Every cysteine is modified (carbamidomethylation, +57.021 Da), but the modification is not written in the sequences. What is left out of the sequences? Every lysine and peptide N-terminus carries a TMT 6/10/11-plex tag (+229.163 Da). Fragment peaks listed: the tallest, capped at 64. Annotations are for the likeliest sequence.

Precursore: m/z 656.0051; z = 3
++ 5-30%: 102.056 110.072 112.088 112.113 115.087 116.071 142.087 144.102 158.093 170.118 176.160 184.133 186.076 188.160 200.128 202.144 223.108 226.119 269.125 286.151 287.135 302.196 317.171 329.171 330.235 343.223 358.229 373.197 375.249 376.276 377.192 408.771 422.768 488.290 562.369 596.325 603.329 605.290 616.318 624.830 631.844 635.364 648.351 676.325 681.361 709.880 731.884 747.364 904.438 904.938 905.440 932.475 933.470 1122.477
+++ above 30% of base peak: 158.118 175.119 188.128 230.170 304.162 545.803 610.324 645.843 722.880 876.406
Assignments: 175.119 (y1 +R); 304.162 (y2 +E); 605.290 (y5 +TAE); 676.325 (y6 +A); 747.364 (y7 +A); 876.406 (y8 +E); 1122.477 (y10 +MD); 358.229 (b1 +Q); 422.768 (b3^2 +KE); 488.290 (b4^2 +M); 545.803 (b5^2 +D); 610.324 (b6^2 +E); 645.843 (b7^2 +A); 681.361 (b8^2 +A); 731.884 (b9^2 +T); 158.093 (y1-NH3); 286.151 (y2-H2O); 287.135 (y2-NH3); 722.880 (b9-H2O^2); 330.235 (a1); 102.056 (immonium E); 112.088 (immonium R-NH3); 230.170 (whole tag)
Match: QKEMDEAATAEER
Conf.: 0.99
Elemental formula: C75[13C]8H138N20[15N]2O30S | Theoretical neutral mass: 1964.9879 Da | Precursor mass error: +2.8 ppm | Intensity explained: 49% | Backbone bonds with an ion: 10 of 12 | Observed mass: 1964.993 Da

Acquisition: Species sampled: Mus musculus. The enzyme used for digestion was trypsin. Fragmentation by HCD; spectra measured on Q Exactive.